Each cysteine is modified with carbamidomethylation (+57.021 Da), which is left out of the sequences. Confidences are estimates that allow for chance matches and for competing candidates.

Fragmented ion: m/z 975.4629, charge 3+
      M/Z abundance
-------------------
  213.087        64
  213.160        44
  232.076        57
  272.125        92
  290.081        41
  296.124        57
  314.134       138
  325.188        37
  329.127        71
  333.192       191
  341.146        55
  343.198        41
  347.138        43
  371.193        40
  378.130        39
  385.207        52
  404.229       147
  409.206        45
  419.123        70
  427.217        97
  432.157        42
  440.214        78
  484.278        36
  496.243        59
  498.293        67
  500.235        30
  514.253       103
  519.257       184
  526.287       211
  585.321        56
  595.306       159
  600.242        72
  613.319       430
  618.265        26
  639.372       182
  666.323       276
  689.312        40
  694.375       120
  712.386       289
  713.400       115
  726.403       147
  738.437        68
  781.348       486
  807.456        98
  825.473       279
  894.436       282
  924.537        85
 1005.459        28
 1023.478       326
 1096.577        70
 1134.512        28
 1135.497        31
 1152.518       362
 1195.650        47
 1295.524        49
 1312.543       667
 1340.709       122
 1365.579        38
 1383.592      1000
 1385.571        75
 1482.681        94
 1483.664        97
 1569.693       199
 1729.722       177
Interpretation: VSPDTLVIVDGVCSVACEEIDFDAWK (prob. 99%)
Elemental formula: C128H198N30O44S2
Calculated mass: 2923.3620 Da
Error: +1.7 ppm
Share of listed intensity explained: 84%
Bond coverage: 18 of 25
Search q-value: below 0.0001
Taxon: Sordaria macrospora
Neutral mass: 2923.367 Da
Peak identities: PD internal (213.087) | LV internal (213.160) | AC internal (232.076) | VDG internal (272.125) | CE internal (290.081) | PDT-H2O internal (296.124) | PDT internal (314.134) | VCS-H2O internal (329.127) | y2 (333.192) | VCS internal (347.138) | VDGV internal (371.193) | DFD internal (378.130) | IVDG internal (385.207) | y3 (404.229) | CEE internal (419.123) | PDTL internal (427.217) | DGVC internal (432.157) | b5 (500.235) | y4 (519.257) | PDTLV internal (526.287) | a6 (585.321) | b6-H2O (595.306) | b6 (613.319) | PDTLVI internal (639.372) | y5 (666.323) | b7-H2O (694.375) | b7 (712.386) | y6 (781.348) | b8-H2O (807.456) | b8 (825.473) | y7 (894.436) | b9 (924.537) | y8-H2O (1005.459) | y8 (1023.478) | b11 (1096.577) | y9-H2O (1134.512) | y9-NH3 (1135.497) | y9 (1152.518) | b12 (1195.650) | y10-NH3 (1295.524) | y10 (1312.543) | y11-H2O (1365.579) | y11 (1383.592) | y13 (1569.693) | y14 (1729.722)

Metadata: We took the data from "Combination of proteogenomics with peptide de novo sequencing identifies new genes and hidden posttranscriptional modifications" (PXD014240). Organism(s): Sordaria macrospora. The sample: strain: R19027 (wild type); genotype: wild type; genome: PRJNA391581; material: mycelium; time: 7 days; medium: BMM liquid medium; method: trypsin digestion, pH 8. The protease here was trypsin.